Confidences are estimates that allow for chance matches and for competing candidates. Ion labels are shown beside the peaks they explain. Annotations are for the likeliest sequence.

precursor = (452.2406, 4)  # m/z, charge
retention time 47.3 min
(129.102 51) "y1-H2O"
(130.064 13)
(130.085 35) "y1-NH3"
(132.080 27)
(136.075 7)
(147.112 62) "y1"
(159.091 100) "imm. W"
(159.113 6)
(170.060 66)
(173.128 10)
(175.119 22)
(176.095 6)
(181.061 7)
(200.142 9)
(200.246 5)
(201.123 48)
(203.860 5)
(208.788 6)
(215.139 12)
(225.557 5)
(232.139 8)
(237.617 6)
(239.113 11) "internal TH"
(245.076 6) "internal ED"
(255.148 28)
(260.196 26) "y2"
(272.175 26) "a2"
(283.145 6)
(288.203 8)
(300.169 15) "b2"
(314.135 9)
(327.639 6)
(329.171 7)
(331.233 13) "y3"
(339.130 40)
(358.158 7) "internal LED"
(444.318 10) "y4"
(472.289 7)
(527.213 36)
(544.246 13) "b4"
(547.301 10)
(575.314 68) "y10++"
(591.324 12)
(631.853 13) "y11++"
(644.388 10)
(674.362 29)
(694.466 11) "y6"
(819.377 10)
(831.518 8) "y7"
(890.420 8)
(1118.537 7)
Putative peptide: WLEDLGC[Carbamidomethyl]THHLLALK
Match confidence: very strong, 99%
Modified residues: carbamidomethylation on C7; Molecular formula: C82H128N22O22S; Calculated mass: 1804.9294 Da; Mass error: +2.1 ppm; Intensity explained: 49%; Bond coverage: 9 of 14; Protein's organism: Toxoplasma gondii

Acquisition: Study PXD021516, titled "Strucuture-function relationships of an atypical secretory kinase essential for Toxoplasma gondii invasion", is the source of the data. Source species: Toxoplasma gondii GT1. Toxoplasma gondii tachyzoites with the rhoptry kinase RON13 knocked down were compared with parental parasites. RON4 was immunoprecipitated and analysed by mass spectrometry to study the RON complex. The study aims to show how RON13 affects phosphorylation and invasion. Digestion of the proteins employed trypsin. Instrument for these spectra: Q Exactive Plus.